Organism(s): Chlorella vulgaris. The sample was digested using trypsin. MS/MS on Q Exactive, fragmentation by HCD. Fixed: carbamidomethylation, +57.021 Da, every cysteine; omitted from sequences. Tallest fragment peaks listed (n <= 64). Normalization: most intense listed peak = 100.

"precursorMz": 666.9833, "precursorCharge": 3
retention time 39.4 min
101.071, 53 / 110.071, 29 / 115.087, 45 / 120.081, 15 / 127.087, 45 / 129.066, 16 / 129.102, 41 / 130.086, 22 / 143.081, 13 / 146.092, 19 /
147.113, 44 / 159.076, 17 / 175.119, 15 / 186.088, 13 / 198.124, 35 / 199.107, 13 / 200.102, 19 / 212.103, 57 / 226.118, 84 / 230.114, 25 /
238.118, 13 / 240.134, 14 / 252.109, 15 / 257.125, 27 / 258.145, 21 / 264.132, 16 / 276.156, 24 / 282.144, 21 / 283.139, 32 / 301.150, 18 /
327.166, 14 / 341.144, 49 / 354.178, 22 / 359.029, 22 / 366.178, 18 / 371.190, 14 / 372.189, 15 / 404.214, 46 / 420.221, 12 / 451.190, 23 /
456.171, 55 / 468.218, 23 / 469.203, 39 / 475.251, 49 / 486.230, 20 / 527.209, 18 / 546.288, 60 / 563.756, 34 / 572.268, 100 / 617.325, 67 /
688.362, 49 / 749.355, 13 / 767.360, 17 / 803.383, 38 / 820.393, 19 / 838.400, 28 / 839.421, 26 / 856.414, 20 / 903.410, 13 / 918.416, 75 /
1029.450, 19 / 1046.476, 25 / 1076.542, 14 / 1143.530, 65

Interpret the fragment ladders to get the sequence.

Given a precursor m/z of 666.9833 and a charge of 3+, the neutral mass equals 1997.928 Da.

y-ion ladder, read starting at the C-terminus, from H2O plus a proton (19.018):
y1 147.113: +128.095 = K
y2 276.156: +129.043 = E
y? 404.214: +128.058 = a gap (could be Q, or A + G, in either order)
y? 475.251: +71.037 = A
y? 546.288: +71.037 = A
y? 617.325: +71.037 = A
y? 688.362: +71.037 = A
y? 803.383: +115.021 = D
y? 918.416: +115.033 = D
y? 1046.476: +128.060 = Q
y? 1143.530: +97.054 = P
End of the y ladder to MH+: 855.41 = unidentified residues

b-ion series, N-terminus onward, starting at 1.007 (a proton):
b? 129.066: +128.059 = a gap (could be Q, or A + G, in either order)
b? 230.114: +101.048 = T
b? 301.150: +71.036 = A
b? 372.189: +71.039 = A
b? 486.230: +114.041 = N
b? 856.414: +370.184 = unidentified residues

The steps fix (128.059 Da)TAAN(370.184 Da)PQDDAAAA(128.058 Da)EK, where a mass stands for residues that they leave open.

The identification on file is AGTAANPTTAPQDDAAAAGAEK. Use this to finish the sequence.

AG weighs 128.059, for the gap of 128.059.
PTTA weighs 370.185, for the gap of 370.184.
GA weighs 128.059, for the gap of 128.058.
The peptide's calculated mass is 1997.929 Da.

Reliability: 0.99
Assigned peaks: {"y1": 147.11, "y2": 276.16, "y4": 404.21, "y5": 475.25, "y6": 546.29, "y7": 617.33, "y8": 688.36, "y9": 803.38, "y10": 918.42, "y11": 1046.48, "y12": 1143.53, "y12^2": 572.27, "b2": 129.07, "b3": 230.11, "b4": 301.15, "b5": 372.19, "b6": 486.23, "b10": 856.41, "y1-18": 129.10, "y1-17": 130.09, "y2-18": 258.15, "y11-17": 1029.45, "y12-17^2": 563.76, "b3-18": 212.10, "b4-18": 283.14, "b5-18": 354.18, "b6-18": 468.22, "b6-17": 469.20, "b9-18": 767.36, "b10-18": 838.40, "a2": 101.07, "internal AA-28": 115.09, "internal AA": 143.08, "internal GT": 159.08, "internal AN": 186.09, "internal PQ-28": 198.12, "internal PT": 199.11, "internal AAG": 200.10, "internal PQ": 226.12, "internal AAN": 257.13, "internal PQD": 341.14, "internal PTTA": 371.19, "internal PQDD": 456.17, "internal PQDDA": 527.21}